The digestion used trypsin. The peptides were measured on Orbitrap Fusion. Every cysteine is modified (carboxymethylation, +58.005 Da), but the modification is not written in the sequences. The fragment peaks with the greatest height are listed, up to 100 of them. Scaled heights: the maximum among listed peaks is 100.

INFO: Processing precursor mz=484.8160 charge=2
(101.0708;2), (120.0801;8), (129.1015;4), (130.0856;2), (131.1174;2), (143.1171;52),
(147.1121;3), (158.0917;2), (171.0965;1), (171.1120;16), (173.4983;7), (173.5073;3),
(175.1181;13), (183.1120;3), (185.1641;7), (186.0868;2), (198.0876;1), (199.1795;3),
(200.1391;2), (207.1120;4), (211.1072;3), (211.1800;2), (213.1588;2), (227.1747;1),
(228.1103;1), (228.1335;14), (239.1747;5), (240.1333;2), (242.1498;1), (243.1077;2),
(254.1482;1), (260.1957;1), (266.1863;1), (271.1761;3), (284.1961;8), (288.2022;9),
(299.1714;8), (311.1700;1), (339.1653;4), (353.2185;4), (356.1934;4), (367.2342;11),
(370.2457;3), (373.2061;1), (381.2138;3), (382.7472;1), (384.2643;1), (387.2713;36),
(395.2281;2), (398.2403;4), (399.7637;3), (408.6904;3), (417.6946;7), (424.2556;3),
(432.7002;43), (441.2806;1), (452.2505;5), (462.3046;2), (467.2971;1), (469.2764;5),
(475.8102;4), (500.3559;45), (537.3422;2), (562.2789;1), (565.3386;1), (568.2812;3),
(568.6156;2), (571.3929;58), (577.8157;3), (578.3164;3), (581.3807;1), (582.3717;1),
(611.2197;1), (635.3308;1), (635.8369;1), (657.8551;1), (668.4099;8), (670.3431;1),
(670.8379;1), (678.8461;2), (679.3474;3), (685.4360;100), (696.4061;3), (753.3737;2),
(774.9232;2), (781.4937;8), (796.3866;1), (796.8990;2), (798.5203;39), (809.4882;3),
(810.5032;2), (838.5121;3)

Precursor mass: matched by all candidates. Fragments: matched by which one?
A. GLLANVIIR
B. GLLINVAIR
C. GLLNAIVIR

C (GLLNAIVIR). Matches among the b and y ions: 9 for A, 7 for B and 12 for C.

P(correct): 0.99
Identified fragments: a2 (143.1171); y1-NH3 (158.0917); b2 (171.1120); y1 (175.1181); int. IV-CO (185.1641); int. NA (186.0868); int. LL-CO (199.1795); int. LN-CO (200.1391); int. IV (213.1588); int. LL (227.1747); int. LN (228.1335); b3-H2O (266.1863); y2-NH3 (271.1761); b3 (284.1961); y2 (288.2022); int. LNA (299.1714); y3-NH3 (370.2457); b4-NH3 (381.2138); y3 (387.2713); b4 (398.2403); y7++ (399.7637); a5 (441.2806); b5-NH3 (452.2505); b5 (469.2764); parent-H2O++ (475.8102); y4 (500.3559); b6-NH3 (565.3386); y5 (571.3929); y6-NH3 (668.4099); y6 (685.4360); y7-NH3 (781.4937); y7 (798.5203)